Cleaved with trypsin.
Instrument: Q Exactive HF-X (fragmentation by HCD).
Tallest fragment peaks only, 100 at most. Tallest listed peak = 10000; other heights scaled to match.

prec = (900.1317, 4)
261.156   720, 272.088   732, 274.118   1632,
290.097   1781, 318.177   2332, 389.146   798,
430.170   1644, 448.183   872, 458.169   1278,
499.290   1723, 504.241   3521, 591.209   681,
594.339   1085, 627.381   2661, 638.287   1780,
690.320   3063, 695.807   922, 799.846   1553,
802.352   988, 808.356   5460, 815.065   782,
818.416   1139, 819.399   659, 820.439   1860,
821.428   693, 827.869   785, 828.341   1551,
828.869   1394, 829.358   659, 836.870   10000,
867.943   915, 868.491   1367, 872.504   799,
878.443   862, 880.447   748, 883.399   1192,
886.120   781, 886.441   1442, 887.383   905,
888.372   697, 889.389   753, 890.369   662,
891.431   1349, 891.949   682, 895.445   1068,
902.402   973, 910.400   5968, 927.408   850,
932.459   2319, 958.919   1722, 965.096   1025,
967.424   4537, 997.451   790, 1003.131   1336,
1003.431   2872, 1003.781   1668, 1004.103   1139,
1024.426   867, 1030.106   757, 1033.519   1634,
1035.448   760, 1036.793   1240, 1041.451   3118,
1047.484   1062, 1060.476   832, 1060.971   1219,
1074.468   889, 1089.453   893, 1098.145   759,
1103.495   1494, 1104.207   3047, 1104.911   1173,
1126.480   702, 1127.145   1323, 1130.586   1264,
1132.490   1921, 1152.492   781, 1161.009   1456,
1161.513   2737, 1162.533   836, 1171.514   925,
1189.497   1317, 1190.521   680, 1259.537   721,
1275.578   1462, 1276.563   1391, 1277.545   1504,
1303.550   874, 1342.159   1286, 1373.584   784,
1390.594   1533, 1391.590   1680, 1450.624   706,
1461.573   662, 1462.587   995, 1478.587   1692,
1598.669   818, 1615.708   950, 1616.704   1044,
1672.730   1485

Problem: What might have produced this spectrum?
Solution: SDSWDNNNRSTGGSWNFGPQDNNDNKWGEGNK (0.99)

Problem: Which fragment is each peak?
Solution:
261.156  y2
272.088  b3-H2O
274.118  int SW
290.097  b3
318.177  y3
389.146  int DSW
430.170  int WGEG
458.169  b4-H2O
504.241  y5
591.209  b5
638.287  y11^2+
690.320  y6
695.807  y12^2+
799.846  y14-NH3^2+
808.356  y14^2+
818.416  y7
827.869  y15-H2O^2+
836.870  y15^2+
910.400  y16^2+
932.459  y8
958.919  y17-NH3^2+
965.096  y26^3+
967.424  y17^2+
1041.451  y28^3+
1047.484  y9
1060.476  y18^2+
1060.971  y18^2+ isotope
1132.490  y20^2+
1152.492  y21-NH3^2+
1161.009  y21^2+
1161.513  y10
1275.578  y11
1373.584  y12-NH3
1390.594  y12
1391.590  y12 isotope
1461.573  b14-NH3
1462.587  b14-NH3 isotope
1478.587  b14
1598.669  y14-NH3
1615.708  y14
1616.704  y14 isotope
1672.730  y15

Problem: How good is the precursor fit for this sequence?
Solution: Taking 900.1313 as the calculated m/z, the error equals +0.4 ppm.

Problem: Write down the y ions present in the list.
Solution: y2, y3, y5, y6, y7, y8, y9, y10, y11, y12, y14, y15, y16, y17, y18, y20, y21, y26 and y28.